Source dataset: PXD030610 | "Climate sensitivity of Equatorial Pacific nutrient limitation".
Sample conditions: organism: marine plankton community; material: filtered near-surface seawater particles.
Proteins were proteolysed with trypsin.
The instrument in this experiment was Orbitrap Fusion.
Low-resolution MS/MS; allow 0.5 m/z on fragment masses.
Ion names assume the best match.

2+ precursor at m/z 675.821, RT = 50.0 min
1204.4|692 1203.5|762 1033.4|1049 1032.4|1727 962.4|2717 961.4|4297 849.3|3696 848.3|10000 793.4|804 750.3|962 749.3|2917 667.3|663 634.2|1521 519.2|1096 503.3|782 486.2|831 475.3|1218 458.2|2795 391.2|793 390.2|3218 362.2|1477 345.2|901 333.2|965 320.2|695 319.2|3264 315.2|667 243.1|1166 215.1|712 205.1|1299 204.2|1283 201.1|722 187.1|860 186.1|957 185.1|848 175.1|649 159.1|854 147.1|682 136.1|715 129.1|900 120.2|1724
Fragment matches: y1 = 147.1, y2 = 204.2, y3 = 333.2, y4 = 519.2, y5 = 634.2, y6 = 749.3, y7 = 848.3, y8 = 961.4, y9 = 1032.4, y11 = 1203.5, b2 = 205.1, b3 = 319.2, b4 = 390.2, b5 = 503.3, y1-H2O = 129.1, y2-H2O = 186.1, y3-H2O = 315.2, b5-NH3 = 486.2, a4 = 362.2, a5 = 475.3, Imm-W = 159.1, b4 13C = 391.2, y6 13C = 750.3, y7 13C = 849.3, y8 13C = 962.4, y9 13C = 1033.4
Peptide candidates:
  FGNAIVDDWEGK (99%)
Modified residues: none; Chemical formula: C61H87N15O20; Monoisotopic mass: 1349.6252 Da; Bonds covered: 11 of 11; Neutral mass: 1349.627 Da; Stretches of unproven order: none